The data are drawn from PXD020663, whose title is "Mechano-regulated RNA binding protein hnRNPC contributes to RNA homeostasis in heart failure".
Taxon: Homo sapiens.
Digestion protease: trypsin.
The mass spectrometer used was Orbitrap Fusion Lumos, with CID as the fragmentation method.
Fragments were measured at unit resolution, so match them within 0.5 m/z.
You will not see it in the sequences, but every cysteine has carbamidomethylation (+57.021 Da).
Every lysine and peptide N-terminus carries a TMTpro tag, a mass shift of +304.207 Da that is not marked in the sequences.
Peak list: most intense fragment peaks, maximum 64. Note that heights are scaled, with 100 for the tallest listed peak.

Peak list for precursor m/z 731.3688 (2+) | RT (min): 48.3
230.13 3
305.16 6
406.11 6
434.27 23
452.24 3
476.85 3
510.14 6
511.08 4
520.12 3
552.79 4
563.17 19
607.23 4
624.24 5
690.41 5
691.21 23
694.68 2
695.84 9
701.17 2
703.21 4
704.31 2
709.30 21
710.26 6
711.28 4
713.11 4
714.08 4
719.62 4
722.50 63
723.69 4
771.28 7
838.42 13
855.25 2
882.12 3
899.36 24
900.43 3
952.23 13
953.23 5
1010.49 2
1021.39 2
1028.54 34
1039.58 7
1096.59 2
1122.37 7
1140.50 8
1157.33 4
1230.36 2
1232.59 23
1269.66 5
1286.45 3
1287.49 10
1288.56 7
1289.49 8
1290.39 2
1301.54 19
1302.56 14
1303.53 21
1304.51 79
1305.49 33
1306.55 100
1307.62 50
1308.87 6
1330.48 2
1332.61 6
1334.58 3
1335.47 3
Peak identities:
305.16 y2-17
434.27 b1
510.14 y4
563.17 b2
607.23 y5-17
624.24 y5
691.21 b3
722.50 precursor-18^2+
771.28 y6
838.42 b4
899.36 y7
900.43 y7 M+1
952.23 b5
953.23 b5 M+1
1010.49 y8-18
1021.39 b6-18
1028.54 y8
1039.58 b6
1122.37 b7-18
1140.50 b7
1269.66 b8-18
1287.49 b8
1288.56 b8 M+1
Top candidate: EEQFNSTFR
Match confidence: 0.99
Mods: only the fixed ones
Chemical formula: C58[13C]7H97N15[15N]2O21
Monoisotopic mass: 1460.7220 Da
Error: +0.7 ppm
Protein match: Immunoglobulin heavy constant gamma 2 (IGHG2, P01859)
Order taken from the database: none